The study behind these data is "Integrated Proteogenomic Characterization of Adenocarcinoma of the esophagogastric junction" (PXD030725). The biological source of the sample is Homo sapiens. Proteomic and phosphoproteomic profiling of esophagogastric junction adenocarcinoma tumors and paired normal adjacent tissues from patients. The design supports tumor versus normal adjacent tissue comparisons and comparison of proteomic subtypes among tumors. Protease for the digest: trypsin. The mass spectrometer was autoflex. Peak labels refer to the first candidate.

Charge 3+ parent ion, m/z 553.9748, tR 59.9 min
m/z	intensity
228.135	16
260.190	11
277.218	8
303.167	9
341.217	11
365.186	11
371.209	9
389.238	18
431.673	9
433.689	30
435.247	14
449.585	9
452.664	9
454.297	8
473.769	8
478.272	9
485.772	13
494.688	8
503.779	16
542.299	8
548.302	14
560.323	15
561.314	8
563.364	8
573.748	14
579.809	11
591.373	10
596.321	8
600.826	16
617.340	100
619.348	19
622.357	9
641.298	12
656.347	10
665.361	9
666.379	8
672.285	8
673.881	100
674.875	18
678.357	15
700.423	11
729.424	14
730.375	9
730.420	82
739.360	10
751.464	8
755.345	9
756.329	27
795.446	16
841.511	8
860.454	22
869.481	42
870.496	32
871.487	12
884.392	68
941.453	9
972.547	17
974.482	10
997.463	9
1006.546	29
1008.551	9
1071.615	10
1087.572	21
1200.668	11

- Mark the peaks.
  228.14 int IN, 341.22 int LIN, 389.24 y3, 435.25 y7 2+, 478.27 int INIH, 503.78 y8 2+, 548.30 precursor-NH3 3+, 560.32 y9 2+, 617.34 y10 2+, 619.35 y5, 665.36 y11-NH3 2+, 673.88 y11 2+, 730.42 y12 2+, 869.48 y7, 1006.55 y8

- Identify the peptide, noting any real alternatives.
  AELINIHHLMVELK
Confidence: 99%

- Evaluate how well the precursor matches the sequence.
  Calculated m/z 553.9799 implies an error of -9.2 ppm.

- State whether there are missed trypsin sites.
  No, none.